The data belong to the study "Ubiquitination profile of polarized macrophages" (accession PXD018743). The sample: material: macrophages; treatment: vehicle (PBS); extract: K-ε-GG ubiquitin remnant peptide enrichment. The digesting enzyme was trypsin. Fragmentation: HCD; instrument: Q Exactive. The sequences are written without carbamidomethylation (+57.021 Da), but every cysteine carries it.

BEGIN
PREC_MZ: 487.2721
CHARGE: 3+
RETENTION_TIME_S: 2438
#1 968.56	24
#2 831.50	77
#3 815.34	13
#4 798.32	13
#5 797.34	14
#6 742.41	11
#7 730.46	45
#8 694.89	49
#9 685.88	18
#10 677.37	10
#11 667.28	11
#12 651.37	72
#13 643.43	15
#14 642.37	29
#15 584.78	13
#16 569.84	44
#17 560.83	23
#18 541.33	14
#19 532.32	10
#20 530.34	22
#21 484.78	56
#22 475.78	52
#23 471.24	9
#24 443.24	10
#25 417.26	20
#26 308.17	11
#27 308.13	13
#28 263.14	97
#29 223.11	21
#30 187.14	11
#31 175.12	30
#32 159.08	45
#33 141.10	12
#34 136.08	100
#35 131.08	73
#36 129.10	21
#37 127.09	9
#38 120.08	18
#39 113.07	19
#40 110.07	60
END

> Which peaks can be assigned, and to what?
{"H immonium": 110.07, "a2": 131.08, "Y immonium": 136.08, "b2": 159.08, "y1": 175.12, "int(SYG)": 308.13, "int(GLH)": 308.17, "y2": 417.26, "int(YGLH)": 471.24, "y7-H2O(2+)": 475.78, "y7(2+)": 484.78, "y3": 530.34, "y8-H2O(2+)": 532.32, "y8(2+)": 541.33, "y9-H2O(2+)": 560.83, "y9(2+)": 569.84, "y10-H2O(2+)": 642.37, "y10(2+)": 651.37, "y11-H2O(2+)": 685.88, "y11(2+)": 694.89, "y5": 730.46, "y6": 831.50, "y7": 968.56}

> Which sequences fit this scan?
ASYGLHTSLLK[GG]R (0.99)

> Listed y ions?
y1, y2, y3, y5, y6, y7, y8, y9, y10 and y11.

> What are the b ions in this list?
b2.

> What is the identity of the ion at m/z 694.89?
m/z 694.89 = y11(2+); the last 11 residues (SYGLHTSLLKR), charge 2+.

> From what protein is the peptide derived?
Sphingomyelin phosphodiesterase 4 (Smpd4, Q6ZPR5), residues 227 to 238.